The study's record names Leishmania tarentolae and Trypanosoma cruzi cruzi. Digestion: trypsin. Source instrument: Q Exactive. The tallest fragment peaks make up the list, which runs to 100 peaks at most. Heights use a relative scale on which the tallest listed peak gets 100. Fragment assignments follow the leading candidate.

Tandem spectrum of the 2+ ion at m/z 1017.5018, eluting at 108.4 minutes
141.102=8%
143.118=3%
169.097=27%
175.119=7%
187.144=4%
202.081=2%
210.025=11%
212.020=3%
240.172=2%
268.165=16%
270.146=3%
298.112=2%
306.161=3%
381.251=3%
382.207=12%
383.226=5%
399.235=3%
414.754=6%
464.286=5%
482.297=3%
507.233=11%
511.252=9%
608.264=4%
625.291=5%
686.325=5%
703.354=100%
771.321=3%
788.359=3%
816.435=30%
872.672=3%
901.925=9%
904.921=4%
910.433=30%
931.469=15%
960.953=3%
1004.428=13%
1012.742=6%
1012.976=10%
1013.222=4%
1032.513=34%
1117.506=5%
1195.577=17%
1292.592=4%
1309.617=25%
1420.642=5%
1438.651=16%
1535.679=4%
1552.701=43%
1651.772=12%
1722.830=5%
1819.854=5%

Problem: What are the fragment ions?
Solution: {"y1+ +R": 175.119, "y2+ +M": 306.161, "y4+ +SN": 507.233, "y6+ +PV": 703.354, "y7+ +I": 816.435, "y8+ +D": 931.469, "y9+ +T": 1032.513, "y10+ +Y": 1195.577, "y11+ +N": 1309.617, "y12+ +E": 1438.651, "y13+ +N": 1552.701, "y14+ +V": 1651.772, "y15+ +A": 1722.830, "y16+ +P": 1819.854, "y16++": 910.433, "y17++ +T": 960.953, "b4+": 383.226, "b5+ +V": 482.297, "y6-NH3+": 686.325, "y11-NH3+": 1292.592, "y12-H2O+": 1420.642, "y13-NH3+": 1535.679, "y16-NH3++": 901.925, "b5-H2O+": 464.286, "a2+": 187.144, "internal PA-CO": 141.102, "internal PA": 169.097, "internal SN": 202.081, "internal PAV": 268.165, "internal TPA": 270.146, "internal PAVN": 382.207, "internal PAVNE": 511.252, "internal PAVNEN": 625.291}

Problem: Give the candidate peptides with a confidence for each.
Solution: LTPAVNENYTDIPVSNMR - secure

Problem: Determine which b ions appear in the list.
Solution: b4 and b5.

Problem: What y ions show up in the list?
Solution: y1, y2, y4, y6, y7, y8, y9, y10, y11, y12, y13, y14, y15, y16 and y17.